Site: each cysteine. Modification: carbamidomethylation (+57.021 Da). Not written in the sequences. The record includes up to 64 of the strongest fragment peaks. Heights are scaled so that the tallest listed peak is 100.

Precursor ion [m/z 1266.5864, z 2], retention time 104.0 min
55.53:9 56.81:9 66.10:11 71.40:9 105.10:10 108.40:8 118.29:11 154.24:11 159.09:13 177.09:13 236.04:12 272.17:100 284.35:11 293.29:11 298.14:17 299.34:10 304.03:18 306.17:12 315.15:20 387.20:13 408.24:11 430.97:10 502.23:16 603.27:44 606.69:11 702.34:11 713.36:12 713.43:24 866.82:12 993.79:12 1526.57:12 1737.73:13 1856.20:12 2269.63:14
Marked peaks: y2 (272.17), y5 (603.27), b3-H2O (298.14), b4 (502.23), imm W (159.09), y3 (387.20), y6 (702.34)
Call: DTVWQSNSPQTVEWTAVDTDPR (weak, 60%)

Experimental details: The origin of the sample is Cryptococcus neoformans VNI. Sample conditions: strain: clinical isolate 2807 (VNI); material: cytoplasmic protein extract of yeast cells; medium: minimal medium. The sample was digested using trypsin. Acquisition instrument: Q Exactive HF.